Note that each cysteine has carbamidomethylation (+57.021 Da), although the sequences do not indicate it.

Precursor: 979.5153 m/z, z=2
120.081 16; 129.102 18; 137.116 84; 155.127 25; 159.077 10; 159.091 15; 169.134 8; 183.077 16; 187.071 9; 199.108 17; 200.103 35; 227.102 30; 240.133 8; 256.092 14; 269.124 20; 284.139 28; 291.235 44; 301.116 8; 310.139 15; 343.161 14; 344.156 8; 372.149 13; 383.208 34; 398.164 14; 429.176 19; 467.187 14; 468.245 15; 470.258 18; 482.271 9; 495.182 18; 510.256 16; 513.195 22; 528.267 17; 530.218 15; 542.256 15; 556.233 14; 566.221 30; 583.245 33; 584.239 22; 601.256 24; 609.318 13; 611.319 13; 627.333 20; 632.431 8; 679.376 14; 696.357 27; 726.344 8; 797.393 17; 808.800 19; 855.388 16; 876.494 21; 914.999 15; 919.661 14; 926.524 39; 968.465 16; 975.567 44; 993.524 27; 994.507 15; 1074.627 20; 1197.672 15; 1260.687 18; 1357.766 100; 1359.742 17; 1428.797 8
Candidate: AGTGENAPWVVEDELVK[Label:13C(6)15N(2)]K[Label:13C(6)15N(2)]
Confidence: 90%
Error: +1.7 ppm
Share of listed intensity explained: 46%
Bonds covered: 8 of 17
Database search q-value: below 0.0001
Source protein: Tyrosine-protein kinase BAZ1B (BAZ1B, Q9UIG0)
Neutral mass: 1957.016 Da
Peak assignments:
120.081 16 ?; 129.102 18 ?; 137.116 84 y1-H2O; 155.127 25 y1; 159.077 10 ?; 159.091 15 immonium W; 169.134 8 ?; 183.077 16 ?; 187.071 9 ?; 199.108 17 ?; 200.103 35 ?; 227.102 30 ?; 240.133 8 ?; 256.092 14 ?; 269.124 20 b4-H2O; 284.139 28 ?; 291.235 44 y2; 301.116 8 int(GEN); 310.139 15 ?; 343.161 14 ?; 344.156 8 ?; 372.149 13 int(GENA); 383.208 34 int(PWV); 398.164 14 b5-H2O; 429.176 19 ?; 467.187 14 ?; 468.245 15 ?; 470.258 18 ?; 482.271 9 ?; 495.182 18 ?; 510.256 16 ?; 513.195 22 b6-NH3; 528.267 17 ?; 530.218 15 b6; 542.256 15 ?; 556.233 14 ?; 566.221 30 ?; 583.245 33 b7-H2O; 584.239 22 b7-NH3; 601.256 24 b7; 609.318 13 ?; 611.319 13 int(PWVVE); 627.333 20 ?; 632.431 8 y5; 679.376 14 y11^2; 696.357 27 ?; 726.344 8 int(PWVVED); 797.393 17 ?; 808.800 19 ?; 855.388 16 ?; 876.494 21 y7; 914.999 15 ?; 919.661 14 ?; 926.524 39 ?; 968.465 16 ?; 975.567 44 y8; 993.524 27 ?; 994.507 15 ?; 1074.627 20 y9; 1197.672 15 ?; 1260.687 18 ?; 1357.766 100 y11; 1359.742 17 ?; 1428.797 8 y12

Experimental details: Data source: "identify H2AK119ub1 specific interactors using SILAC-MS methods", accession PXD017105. Organism: Homo sapiens. The protease used was trypsin. MS2 spectra: HCD, acquired on Q Exactive.